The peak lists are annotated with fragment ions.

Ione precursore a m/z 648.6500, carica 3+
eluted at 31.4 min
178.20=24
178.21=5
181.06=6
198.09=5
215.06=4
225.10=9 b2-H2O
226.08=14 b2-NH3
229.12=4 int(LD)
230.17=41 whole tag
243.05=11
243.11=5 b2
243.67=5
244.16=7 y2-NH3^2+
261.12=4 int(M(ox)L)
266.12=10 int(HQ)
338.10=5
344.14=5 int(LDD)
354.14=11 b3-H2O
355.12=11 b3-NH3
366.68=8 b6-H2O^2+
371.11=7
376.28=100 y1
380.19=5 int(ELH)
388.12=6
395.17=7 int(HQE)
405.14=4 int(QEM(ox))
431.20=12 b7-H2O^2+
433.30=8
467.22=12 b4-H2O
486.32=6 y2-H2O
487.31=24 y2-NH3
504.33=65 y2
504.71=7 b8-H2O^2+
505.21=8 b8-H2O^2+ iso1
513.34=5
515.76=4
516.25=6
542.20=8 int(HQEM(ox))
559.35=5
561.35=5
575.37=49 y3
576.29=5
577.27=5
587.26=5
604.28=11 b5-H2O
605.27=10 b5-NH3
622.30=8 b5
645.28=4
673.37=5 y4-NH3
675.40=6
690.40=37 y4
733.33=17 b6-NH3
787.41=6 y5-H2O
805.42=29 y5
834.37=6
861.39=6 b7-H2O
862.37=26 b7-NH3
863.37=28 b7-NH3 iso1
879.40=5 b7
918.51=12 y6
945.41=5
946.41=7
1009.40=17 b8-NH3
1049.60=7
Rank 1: QNELHQEM(ox)LDDAQK(tmt)
Probability: 99%
Could also be: n/a
Molecular formula: C77[13C]4H131N22[15N]O30S
Monoisotopic mass: 1942.9257 Da
Precursor error: +1.2 ppm
Protein's organism: Mus musculus
Order not shown by the fragments: Q1-N2, E3-H5, Q6-E7

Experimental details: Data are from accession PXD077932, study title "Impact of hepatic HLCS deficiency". Sample from Mus musculus. The sample: run type: fraction series; material: liver; genotype: Hlcs floxed; time: 24 h fasted; tmt mix: eGFP-injected control and iCre-injected Hlcs liver knockout; fraction: 21. The digest was prepared with trypsin. The peptide ions were fragmented by HCD; the mass spectrometer was Orbitrap Fusion Lumos.